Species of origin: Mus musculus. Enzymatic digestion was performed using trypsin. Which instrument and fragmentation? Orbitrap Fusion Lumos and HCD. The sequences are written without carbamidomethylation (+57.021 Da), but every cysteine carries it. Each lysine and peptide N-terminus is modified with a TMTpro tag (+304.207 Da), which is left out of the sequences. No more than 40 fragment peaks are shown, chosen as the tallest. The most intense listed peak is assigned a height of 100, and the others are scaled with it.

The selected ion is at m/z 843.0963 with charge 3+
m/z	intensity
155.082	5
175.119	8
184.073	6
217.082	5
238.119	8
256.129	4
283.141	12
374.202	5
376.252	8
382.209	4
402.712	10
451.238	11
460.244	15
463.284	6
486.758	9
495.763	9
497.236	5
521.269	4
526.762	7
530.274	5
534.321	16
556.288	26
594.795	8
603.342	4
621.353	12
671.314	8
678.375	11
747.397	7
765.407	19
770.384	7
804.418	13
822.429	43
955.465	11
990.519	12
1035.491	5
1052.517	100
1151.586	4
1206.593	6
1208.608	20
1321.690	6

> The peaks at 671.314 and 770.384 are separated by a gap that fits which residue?
It works out to 99.070, which fits valine (V) (residue mass 99.068).

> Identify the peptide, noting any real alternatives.
#1 ASASGSGPASELGVPGQVDFYAR - very strong

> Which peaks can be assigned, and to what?
| m/z | ion |
|---|---|
| 155.082 | internal-GP |
| 175.119 | y_1 |
| 217.082 | internal-SE |
| 238.119 | internal-PAS-H2O |
| 256.129 | internal-PAS |
| 283.141 | internal-PGQ |
| 376.252 | b_1 |
| 382.209 | internal-VPGQ |
| 463.284 | b_2 |
| 497.236 | internal-PGQVD |
| 526.762 | y_9 2+ |
| 534.321 | b_3 |
| 556.288 | y_4 |
| 603.342 | b_4-H2O |
| 621.353 | b_4 |
| 671.314 | y_5 |
| 678.375 | b_5 |
| 747.397 | b_6-H2O |
| 765.407 | b_6 |
| 770.384 | y_6 |
| 804.418 | b_7-H2O |
| 822.429 | b_7 |
| 955.465 | y_8 |
| 990.519 | b_9 |
| 1035.491 | y_9-NH3 |
| 1052.517 | y_9 |
| 1151.586 | y_10 |
| 1206.593 | b_11 |
| 1208.608 | y_11 |
| 1321.690 | y_12 |

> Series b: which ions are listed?
b1, b2, b3, b4, b5, b6, b7, b9 and b11.